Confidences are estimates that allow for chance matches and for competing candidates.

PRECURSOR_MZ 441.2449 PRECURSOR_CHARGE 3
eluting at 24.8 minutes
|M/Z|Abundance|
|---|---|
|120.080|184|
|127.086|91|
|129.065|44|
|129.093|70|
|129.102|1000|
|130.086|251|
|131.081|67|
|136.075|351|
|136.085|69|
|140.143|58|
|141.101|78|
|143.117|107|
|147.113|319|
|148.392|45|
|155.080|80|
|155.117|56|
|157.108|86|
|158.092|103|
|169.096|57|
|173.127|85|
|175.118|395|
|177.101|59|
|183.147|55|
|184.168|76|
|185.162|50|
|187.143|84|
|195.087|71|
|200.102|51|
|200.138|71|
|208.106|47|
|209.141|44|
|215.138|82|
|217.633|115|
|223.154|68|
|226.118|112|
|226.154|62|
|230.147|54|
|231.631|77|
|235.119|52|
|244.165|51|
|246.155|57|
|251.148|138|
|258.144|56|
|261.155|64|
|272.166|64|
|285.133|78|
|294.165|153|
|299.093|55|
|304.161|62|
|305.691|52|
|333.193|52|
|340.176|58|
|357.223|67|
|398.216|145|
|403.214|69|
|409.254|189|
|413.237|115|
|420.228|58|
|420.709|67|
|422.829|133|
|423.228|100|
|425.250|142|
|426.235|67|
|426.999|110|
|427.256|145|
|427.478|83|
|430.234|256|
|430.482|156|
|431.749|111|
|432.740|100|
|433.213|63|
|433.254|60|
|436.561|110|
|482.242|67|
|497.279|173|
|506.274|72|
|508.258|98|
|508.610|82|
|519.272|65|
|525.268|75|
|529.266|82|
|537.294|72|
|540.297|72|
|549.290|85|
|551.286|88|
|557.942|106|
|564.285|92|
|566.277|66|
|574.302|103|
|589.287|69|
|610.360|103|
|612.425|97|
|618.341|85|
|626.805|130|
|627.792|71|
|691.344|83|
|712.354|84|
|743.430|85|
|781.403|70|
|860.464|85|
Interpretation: RHPASYLVHGGK - 90%
Mods: none | Elemental formula: C59H92N20O15 | Calculated mass: 1320.7051 Da | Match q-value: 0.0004 | Protein's organism: Homo sapiens
Marked peaks: y1 at 147.113; y3 at 261.155; y3^2 at 131.081; y4 at 398.216; y5 at 497.279; y6 at 610.360; y6^2 at 305.691; y8 at 860.464; b2 at 294.165; b4^2 at 231.631; b5 at 549.290; b6 at 712.354; y1-18 at 129.102; y1-17 at 130.086; y10-17^2 at 506.274; y11-18^2 at 574.302; b10-17^2 at 551.286; Y immonium at 136.075

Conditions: Sample: Homo sapiens. The enzyme used for digestion was trypsin. These are HCD spectra acquired on Orbitrap Fusion Lumos.